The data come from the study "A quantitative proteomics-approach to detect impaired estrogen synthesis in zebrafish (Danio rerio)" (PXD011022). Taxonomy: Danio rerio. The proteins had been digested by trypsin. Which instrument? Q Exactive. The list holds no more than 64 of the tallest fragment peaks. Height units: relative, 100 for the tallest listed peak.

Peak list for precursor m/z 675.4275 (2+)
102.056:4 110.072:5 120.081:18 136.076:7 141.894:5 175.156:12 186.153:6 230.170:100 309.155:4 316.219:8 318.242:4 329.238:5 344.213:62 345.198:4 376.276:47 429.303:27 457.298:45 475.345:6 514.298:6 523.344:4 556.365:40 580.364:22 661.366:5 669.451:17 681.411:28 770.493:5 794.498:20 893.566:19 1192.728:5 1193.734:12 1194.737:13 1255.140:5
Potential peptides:
1. (+229.16)-NLVLTGFK(+229.16) 0.99
Modifications: a TMT 6/10/11-plex tag on the N-terminus and a TMT 6/10/11-plex tag on K8
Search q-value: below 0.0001
Protein match: SUMO-activating enzyme subunit 2 (uba2, Q7SXG4)
Location: 36-43
Observed mass: 1348.840 Da
Residues the ladder does not order: none
Fragment annotation: 120.081 = immonium F | 230.170 = whole tag | 316.219 = a1 | 344.213 = b1 | 376.276 = y1 | 429.303 = a2 | 457.298 = b2 | 523.344 = y2 | 556.365 = b3 | 580.364 = y3 | 669.451 = b4 | 681.411 = y4 | 770.493 = b5 | 794.498 = y5 | 893.566 = y6